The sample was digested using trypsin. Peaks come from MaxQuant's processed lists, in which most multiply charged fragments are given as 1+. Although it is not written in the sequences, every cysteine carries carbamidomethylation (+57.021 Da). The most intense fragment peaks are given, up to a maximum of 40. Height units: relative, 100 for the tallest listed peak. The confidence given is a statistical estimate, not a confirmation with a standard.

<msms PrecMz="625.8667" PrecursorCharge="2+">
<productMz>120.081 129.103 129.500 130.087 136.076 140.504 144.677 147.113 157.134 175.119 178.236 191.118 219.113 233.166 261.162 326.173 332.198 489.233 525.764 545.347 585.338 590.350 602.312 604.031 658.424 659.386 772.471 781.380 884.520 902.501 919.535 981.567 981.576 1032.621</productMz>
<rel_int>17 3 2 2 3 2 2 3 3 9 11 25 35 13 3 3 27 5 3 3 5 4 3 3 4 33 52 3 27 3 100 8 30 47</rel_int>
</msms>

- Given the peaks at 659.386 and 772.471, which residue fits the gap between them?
  The step is 113.085; leucine or isoleucine (L/I) has residue mass 113.084 and matches it.

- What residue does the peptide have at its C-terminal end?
  Arginine, written R.

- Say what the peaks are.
  * 175.119 = y1+ +R
* 545.347 = y4+ +EIK
* 659.386 = y5+ +N
* 772.471 = y6+ +L
* 919.535 = y7+ +F
* 1032.621 = y8+ +L
* 590.350 = y9++ +F
* 219.113 = b2+ +AF
* 332.198 = b3+ +L
* 902.501 = y7-NH3+
* 191.118 = a2+
* 233.166 = internal-FL-CO
* 261.162 = internal-FL
* 120.081 = imm F

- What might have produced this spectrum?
  1. AFLFLNEIKR - 99%

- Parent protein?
  Vesicle-associated membrane protein 7 (LOC118263355, A0A2H1VBH0, Spodoptera frugiperda), residues 75 to 84; the same sequence is also encoded elsewhere (other genes: 1).